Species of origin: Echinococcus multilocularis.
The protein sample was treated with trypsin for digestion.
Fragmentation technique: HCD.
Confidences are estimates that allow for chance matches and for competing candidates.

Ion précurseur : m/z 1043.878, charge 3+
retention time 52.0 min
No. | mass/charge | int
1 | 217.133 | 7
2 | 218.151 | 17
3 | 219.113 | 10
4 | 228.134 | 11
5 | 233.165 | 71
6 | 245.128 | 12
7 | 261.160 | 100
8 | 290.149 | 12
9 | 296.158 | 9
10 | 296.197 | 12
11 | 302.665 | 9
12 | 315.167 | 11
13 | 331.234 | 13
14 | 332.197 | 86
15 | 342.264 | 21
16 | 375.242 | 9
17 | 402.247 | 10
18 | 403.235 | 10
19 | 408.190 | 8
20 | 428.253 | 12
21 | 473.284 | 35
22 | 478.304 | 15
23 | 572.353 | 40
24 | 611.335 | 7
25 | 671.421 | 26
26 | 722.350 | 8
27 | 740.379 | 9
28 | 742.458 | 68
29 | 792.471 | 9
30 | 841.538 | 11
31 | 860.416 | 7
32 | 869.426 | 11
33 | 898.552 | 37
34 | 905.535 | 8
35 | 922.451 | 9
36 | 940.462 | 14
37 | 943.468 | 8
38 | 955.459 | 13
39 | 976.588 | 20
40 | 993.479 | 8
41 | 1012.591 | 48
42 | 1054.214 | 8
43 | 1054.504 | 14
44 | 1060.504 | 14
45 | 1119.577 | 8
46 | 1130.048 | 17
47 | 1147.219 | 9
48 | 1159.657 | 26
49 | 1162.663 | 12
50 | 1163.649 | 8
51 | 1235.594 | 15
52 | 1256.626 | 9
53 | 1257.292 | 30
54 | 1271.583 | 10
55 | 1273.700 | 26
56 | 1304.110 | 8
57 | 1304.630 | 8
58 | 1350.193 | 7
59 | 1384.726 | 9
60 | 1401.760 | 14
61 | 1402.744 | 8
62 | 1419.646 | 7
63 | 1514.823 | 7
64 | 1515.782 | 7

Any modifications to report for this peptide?
No, none.

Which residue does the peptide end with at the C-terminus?
It is arginine (R).

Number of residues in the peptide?
A total of 28 residues.

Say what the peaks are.
  402.247 y3
  473.284 y4
  572.353 y5
  671.421 y6
  742.458 y7
  898.552 y9
  1012.591 y10
  1159.657 y11
  1273.700 y12
  1401.760 y13
  428.253 b4
  1384.726 y13-17
  296.197 b3-18
  1119.577 b10-17
  228.134 int(GVA)
  315.167 int(SLN)
  408.190 int(PFY)

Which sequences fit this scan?
- ISLNPFYSLTNSMFLQNFNGVAVVANIR - firm

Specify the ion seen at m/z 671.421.
The ion y6 gives the peak at m/z 671.421; it corresponds to the last 6 residues (VVANIR), charge 1+.

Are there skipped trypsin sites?
No, none.